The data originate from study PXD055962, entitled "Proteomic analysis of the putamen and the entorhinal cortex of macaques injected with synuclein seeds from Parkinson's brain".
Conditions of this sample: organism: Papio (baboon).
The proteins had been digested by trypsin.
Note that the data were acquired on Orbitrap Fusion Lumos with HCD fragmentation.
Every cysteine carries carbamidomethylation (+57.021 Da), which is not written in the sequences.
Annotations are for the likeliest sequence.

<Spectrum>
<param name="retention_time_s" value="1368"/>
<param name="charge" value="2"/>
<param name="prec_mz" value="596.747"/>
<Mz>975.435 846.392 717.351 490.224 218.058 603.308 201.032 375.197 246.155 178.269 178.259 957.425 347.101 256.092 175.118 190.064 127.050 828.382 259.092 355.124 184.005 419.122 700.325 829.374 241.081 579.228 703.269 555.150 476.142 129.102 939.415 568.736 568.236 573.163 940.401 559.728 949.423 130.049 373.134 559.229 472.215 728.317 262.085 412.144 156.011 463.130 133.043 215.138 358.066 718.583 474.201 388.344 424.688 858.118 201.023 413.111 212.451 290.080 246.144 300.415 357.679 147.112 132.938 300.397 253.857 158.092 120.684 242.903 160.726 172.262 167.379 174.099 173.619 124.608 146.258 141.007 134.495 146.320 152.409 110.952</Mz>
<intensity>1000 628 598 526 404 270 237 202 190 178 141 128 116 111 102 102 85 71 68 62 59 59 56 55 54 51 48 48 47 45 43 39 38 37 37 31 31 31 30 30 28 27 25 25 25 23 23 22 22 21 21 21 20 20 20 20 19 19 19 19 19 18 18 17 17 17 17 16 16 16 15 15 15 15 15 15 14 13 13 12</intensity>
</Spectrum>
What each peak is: 975.44 -> y8; 846.39 -> y7; 717.35 -> y6; 490.22 -> y4; 218.06 -> b2; 603.31 -> y5; 375.20 -> y3; 246.16 -> y2; 957.43 -> y8-H2O; 347.10 -> b3; 175.12 -> y1; 190.06 -> a2; 828.38 -> y7-H2O; 259.09 -> int EE; 355.12 -> int EEN-H2O; 419.12 -> int CEE; 700.33 -> y6-NH3; 241.08 -> int EE-H2O; 703.27 -> b6; 476.14 -> b4; 568.74 -> y9 2+ isotope; 568.24 -> y9 2+; 573.16 -> b5-NH3; 559.73 -> y9-NH3 2+; 373.13 -> int EEN; 559.23 -> y9-H2O 2+; 472.22 -> y4-H2O; 262.09 -> int CE-CO; 133.04 -> C(cam) immonium; 290.08 -> int CE; 158.09 -> y1-NH3
Leading candidate: GCEENLDEAR [99%]
Chemical formula: C45H73N15O21S | Backbone bonds with an ion: 9 of 9 | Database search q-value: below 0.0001 | Protein: Alpha-adducin (ADD1, A0A096NZ36) | Position in protein: 616-625 | Measured neutral mass: 1191.479 Da | Order not shown by the fragments: none